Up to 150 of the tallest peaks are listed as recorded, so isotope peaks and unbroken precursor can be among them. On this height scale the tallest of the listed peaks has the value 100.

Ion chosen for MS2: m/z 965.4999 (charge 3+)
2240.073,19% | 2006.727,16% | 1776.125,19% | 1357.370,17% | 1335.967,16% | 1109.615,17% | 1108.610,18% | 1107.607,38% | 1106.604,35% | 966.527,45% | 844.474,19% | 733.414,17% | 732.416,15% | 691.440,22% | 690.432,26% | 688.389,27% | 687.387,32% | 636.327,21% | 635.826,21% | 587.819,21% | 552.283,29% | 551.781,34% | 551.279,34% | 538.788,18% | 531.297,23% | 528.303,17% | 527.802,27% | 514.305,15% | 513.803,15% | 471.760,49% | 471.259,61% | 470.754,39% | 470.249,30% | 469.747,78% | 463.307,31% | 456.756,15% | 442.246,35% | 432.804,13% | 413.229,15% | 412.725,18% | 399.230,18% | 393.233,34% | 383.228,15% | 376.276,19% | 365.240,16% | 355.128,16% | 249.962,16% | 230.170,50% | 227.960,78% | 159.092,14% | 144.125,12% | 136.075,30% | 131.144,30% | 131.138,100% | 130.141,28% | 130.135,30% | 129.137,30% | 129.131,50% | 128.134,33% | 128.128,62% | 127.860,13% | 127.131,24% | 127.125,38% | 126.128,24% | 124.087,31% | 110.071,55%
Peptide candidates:
1) (tmt)-ATEVGHNYVSLSWDPGFDGGLSK(tmt) - 0.90
Modifications: a TMT 6/10/11-plex tag on the N-terminus and a TMT 6/10/11-plex tag on K23
Molecular formula: C125[13C]8H198N30[15N]2O40
Precursor error: +4.4 ppm
Neutral mass: 2893.478 Da
Assignments:
110.071,imm. H
126.128,reporter
127.125,reporter
127.131,reporter
128.128,reporter
128.134,reporter
129.131,reporter
129.137,reporter
130.135,reporter
130.141,reporter
131.138,reporter
131.144,reporter
136.075,imm. Y
159.092,imm. W
230.170,cleaved tag
376.276,y1
412.725,b6 2+
413.229,b6 2+ iso1
463.307,y2
469.747,b7 2+
470.249,b7 2+ iso1
531.297,b3
551.279,b8 2+
551.781,b8 2+ iso1
552.283,b8 2+ iso2
687.387,b5
688.389,b5 iso1
690.432,y5
691.440,y5 iso1
1106.604,y9
1107.607,y9 iso1
1108.610,y9 iso2
1109.615,y9 iso3

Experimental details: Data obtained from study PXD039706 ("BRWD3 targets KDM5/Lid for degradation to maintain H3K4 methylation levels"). The biological source of the sample is Drosophila melanogaster. Conditions of this sample: material: embryos; time: 18-24 h after egg laying; extract: anti-HA immunoprecipitation; mixed conditions: BRWD3-HA IP and Oregon-R control IP, 3 replicates each. Enzymatic digestion was performed using trypsin. The spectra come from Orbitrap Fusion, and fragmentation was by HCD.